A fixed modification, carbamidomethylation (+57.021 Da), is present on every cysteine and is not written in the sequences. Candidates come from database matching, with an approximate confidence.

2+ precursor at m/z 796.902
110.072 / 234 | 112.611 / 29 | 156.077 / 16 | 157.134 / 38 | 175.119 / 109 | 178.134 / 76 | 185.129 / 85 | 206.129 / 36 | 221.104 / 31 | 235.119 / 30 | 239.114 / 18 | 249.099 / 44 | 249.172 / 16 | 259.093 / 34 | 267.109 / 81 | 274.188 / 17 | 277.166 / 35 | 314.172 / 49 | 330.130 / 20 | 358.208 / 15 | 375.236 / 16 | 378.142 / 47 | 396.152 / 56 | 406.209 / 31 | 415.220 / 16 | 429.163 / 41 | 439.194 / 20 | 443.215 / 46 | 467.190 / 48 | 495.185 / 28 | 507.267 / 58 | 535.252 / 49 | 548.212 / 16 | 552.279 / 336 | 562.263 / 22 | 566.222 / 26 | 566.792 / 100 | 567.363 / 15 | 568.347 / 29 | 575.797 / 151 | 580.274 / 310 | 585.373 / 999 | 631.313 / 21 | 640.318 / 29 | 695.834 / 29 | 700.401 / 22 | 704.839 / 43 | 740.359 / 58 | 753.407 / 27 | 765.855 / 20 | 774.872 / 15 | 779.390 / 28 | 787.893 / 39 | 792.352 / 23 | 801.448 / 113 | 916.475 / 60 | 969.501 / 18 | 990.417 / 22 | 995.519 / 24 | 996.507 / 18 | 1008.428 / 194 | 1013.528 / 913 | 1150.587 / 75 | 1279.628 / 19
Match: LAEEHPDTDPLTVR - 99%
Modifications: none
Calculated monoisotopic mass: 1591.7842 Da
Matched intensity: 90%
Source protein: Fe-S assembly protein IscX (yfhJ, A0A0S4KM43)
Protein positions: 15-28
Precursor neutral mass: 1591.789 Da
Residues the ladder does not order: P10-L11
Marked peaks:
Imm-H	110.072
a2	157.134
y1	175.119
b2	185.129
internal-HP	235.119
internal-EH-CO	239.114
internal-EH-H2O	249.099
internal-EE	259.093
internal-EH	267.109
y2	274.188
b3	314.172
internal-AEE	330.130
y3-NH3	358.208
y3	375.236
internal-EEH-H2O	378.142
internal-EEH	396.152
a4	415.220
internal-PDTD	429.163
b4	443.215
internal-AEEH	467.190
y9++	507.267
a5	552.279
b5-H2O	562.263
y10-H2O++	566.792
y5-H2O	567.363
y5-NH3	568.347
y10++	575.797
b5	580.274
y5	585.373
y11-H2O++	631.313
y11++	640.318
y12-H2O++	695.834
y6	700.401
y12++	704.839
y13++	740.359
parent-H2O++	787.893
b7	792.352
y7	801.448
y8	916.475
b9-H2O	990.417
y9-H2O	995.519
y9-NH3	996.507
b9	1008.428
y9	1013.528
y10	1150.587
y11	1279.628

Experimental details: Species: Candidatus Nitrospira inopinata. Protein digestion was performed with trypsin. Note that the data were acquired on Q Exactive HF with HCD fragmentation.